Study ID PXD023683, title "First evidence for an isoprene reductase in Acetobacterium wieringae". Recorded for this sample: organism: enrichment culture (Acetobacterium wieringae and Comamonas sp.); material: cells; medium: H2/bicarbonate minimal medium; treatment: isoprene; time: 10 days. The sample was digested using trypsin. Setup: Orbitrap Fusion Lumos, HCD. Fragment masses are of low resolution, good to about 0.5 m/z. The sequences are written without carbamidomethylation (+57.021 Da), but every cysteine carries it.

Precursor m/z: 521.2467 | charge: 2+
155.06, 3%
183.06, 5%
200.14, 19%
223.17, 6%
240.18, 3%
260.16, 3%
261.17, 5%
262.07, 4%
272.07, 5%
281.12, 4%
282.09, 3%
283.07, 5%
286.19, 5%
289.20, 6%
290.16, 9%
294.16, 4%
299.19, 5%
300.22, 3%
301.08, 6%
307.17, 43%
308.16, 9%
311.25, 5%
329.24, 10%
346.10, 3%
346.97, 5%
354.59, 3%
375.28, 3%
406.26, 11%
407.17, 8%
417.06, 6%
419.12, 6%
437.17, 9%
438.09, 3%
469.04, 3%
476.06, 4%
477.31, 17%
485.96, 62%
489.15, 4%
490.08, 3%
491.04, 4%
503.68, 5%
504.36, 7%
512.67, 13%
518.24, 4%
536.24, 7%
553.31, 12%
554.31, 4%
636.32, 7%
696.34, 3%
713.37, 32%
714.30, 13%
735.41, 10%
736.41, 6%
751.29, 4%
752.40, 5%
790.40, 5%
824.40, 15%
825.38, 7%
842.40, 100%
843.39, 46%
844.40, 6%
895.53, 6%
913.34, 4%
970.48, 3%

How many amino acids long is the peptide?
The peptide is 8 residues long.

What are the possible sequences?
AKECFVCK [99%]

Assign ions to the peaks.
183.06  b2-NH3
200.14  b2
289.20  y2-H2O
290.16  y2-NH3
307.17  y2
311.25  b3-H2O
329.24  b3
406.26  y3
485.96  y7^2
489.15  b4
553.31  y4
554.31  y4 isotope
636.32  b5
696.34  y5-NH3
713.37  y5
714.30  y5 isotope
735.41  b6
824.40  y6-H2O
842.40  y6
843.39  y6 isotope
895.53  b7
970.48  y7